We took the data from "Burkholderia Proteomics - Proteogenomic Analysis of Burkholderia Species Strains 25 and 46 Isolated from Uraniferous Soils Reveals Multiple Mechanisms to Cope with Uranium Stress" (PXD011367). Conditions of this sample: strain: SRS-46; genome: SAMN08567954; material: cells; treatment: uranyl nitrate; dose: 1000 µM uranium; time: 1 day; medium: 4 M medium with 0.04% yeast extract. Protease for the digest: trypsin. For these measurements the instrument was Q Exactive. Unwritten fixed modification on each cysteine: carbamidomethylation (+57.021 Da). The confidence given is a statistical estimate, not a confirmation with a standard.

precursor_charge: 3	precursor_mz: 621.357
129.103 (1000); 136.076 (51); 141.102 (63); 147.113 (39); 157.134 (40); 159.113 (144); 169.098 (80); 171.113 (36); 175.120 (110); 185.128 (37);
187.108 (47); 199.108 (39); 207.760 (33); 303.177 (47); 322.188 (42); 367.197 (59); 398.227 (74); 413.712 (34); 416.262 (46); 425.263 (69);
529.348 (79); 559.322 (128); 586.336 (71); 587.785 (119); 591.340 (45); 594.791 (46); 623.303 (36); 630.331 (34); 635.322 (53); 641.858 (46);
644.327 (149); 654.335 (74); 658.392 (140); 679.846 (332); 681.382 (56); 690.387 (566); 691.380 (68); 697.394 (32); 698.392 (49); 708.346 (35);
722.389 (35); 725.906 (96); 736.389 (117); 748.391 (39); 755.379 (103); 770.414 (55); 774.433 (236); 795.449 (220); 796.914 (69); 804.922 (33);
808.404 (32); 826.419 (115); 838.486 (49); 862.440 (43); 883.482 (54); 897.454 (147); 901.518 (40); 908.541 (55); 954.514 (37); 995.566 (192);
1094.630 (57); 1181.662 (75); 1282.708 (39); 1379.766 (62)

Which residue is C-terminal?
It is arginine (R).

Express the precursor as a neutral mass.
1861.049 Da, where the mass equals 3 times (m/z − 1.00728).

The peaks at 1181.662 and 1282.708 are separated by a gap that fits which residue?
The gap amounts to 101.046; the matching residue is threonine (T) at residue mass 101.048.

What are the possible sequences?
  SVKPAPTTVSIHDLIAGR - 0.99

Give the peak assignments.
159.113	a2
169.098	b2-H2O
175.120	y1
187.108	b2
303.177	y3
367.197	int PAPT
416.262	y4
529.348	y5
559.322	y16^3
591.340	y11^2
641.858	y12^2
690.387	y13^2
725.906	y14^2
774.433	y15^2
838.486	y16^2
1181.662	y11
1282.708	y12
1379.766	y13